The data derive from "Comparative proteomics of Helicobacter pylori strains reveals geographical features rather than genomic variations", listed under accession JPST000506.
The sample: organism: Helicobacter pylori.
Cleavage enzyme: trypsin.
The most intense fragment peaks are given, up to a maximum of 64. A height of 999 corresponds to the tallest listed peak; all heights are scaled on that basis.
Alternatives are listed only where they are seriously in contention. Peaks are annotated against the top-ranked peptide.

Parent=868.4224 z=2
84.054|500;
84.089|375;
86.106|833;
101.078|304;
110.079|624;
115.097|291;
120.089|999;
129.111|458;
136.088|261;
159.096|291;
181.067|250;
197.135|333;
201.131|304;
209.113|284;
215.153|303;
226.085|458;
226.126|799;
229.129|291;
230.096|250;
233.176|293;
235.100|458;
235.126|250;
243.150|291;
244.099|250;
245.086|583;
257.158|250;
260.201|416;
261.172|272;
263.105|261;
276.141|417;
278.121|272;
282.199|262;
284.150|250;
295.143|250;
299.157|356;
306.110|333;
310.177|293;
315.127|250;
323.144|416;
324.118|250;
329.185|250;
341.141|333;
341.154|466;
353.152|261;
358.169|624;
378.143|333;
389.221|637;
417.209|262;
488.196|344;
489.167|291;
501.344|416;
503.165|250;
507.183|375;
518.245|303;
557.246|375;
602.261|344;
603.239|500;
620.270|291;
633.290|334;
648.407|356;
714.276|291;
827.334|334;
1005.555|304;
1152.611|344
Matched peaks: 260.201: y2 +LK; 501.344: y4 +QI; 648.407: y5 +F; 1005.555: y8 +DEL; 1152.611: y9 +F; 341.141: b3 +ENP; 226.085: b2-18; 324.118: b3-17; 714.276: b6-17
Suggested sequence: ENPQDFDELFQILK [90%]
Mods: none
Molecular formula: C79H118N18O26
Calculated monoisotopic mass: 1734.8465 Da
Precursor error: -9.3 ppm
Matched intensity: 13%
Cleavages seen: 6 of 13
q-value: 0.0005
Protein's organism: Helicobacter pylori